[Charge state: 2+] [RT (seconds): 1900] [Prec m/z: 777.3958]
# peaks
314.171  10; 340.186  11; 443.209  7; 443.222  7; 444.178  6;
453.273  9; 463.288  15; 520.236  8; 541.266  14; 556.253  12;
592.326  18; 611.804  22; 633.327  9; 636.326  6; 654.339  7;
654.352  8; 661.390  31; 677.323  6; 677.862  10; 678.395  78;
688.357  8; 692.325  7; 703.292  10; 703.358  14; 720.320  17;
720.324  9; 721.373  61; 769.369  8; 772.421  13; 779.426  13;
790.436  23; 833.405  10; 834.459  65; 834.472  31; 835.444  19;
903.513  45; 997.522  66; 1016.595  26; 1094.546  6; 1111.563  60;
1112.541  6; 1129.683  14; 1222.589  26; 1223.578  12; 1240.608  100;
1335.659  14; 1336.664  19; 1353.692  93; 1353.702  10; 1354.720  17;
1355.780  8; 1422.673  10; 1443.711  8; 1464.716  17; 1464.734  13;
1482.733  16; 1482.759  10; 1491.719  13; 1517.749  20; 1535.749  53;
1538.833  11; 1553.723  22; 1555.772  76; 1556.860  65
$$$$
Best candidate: AEIENYIEETSKK
Confidence: 99%
Modifications: none | Molecular formula: C67H108N16O26 | Share of listed intensity explained: 46% | Bonds covered: 9 of 12 | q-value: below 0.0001 | Protein: Leucine--tRNA ligase (leuS, A0A3M7TJ54) | Position in protein: 333-345 | Taxon: Chryseobacterium nematophagum | Measured neutral mass: 1552.777 Da | Order not fixed by the main ion series: T10-K13
Fragment matches: y10 (1240.61), y11 (1353.69), y8 (997.52), y7 (834.46), y6 (721.37), y9 (1111.56), y10-H2O (1222.59), y10-H2O(2+) (611.80), y11-NH3 (1336.66), y5 (592.33), y12-H2O (1464.72), b6 (720.32), y12 (1482.73), y4 (463.29), y6-H2O (703.36), y10-NH3 (1223.58), b6-NH3 (703.29), b3 (314.17), b7 (833.41), a6 (692.33), b4 (443.21), y9-NH3 (1094.55)

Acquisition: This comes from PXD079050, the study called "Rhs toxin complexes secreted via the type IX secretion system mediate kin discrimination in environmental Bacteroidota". Sample: Chryseobacterium nematophagum. The proteins had been digested by trypsin. Data were collected on timsTOF HT.